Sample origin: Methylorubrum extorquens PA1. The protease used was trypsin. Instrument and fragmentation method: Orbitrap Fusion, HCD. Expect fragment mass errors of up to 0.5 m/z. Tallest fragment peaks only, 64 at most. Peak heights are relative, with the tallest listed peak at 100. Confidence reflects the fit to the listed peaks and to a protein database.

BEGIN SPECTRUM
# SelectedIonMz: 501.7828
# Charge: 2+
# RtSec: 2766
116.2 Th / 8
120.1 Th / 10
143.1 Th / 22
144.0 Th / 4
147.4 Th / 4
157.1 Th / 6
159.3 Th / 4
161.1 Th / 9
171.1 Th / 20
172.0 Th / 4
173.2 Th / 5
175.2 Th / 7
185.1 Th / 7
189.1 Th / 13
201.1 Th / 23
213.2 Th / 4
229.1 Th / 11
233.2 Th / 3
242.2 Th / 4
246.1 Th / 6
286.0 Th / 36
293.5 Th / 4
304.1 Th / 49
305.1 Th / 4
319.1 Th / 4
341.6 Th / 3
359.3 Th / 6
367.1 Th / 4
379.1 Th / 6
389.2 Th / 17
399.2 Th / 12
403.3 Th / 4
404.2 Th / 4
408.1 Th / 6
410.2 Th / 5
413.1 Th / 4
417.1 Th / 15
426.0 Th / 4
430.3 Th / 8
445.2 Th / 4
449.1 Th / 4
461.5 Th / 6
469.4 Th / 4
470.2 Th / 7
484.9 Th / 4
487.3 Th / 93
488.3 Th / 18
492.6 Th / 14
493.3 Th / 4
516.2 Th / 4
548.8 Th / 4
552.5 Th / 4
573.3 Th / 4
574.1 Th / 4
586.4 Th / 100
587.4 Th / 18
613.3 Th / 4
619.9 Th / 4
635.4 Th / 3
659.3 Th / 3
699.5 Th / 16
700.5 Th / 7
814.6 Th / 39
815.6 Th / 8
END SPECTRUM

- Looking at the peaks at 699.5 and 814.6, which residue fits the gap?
  The interval measures 115.1 and matches aspartate (D), residue mass 115.0.

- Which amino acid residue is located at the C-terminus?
  R, that is, arginine.

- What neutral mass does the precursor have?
  1001.551 Da, obtained as 2 × (m/z − 1.00728).

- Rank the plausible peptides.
  STDIVGAIAR
Match confidence: 99%

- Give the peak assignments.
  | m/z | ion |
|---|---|
| 175.2 | y1 |
| 246.1 | y2 |
| 359.3 | y3 |
| 430.3 | y4 |
| 487.3 | y5 |
| 586.4 | y6 |
| 699.5 | y7 |
| 814.6 | y8 |
| 189.1 | b2 |
| 304.1 | b3 |
| 417.1 | b4 |
| 516.2 | b5 |
| 573.3 | b6 |
| 157.1 | y1-H2O |
| 229.1 | y2-NH3 |
| 171.1 | b2-H2O |
| 286.0 | b3-H2O |
| 399.2 | b4-H2O |
| 161.1 | a2 |
| 389.2 | a4 |
| 492.6 | precursor-H2O++ |
| 488.3 | y5 isotope |
| 587.4 | y6 isotope |
| 700.5 | y7 isotope |
| 815.6 | y8 isotope |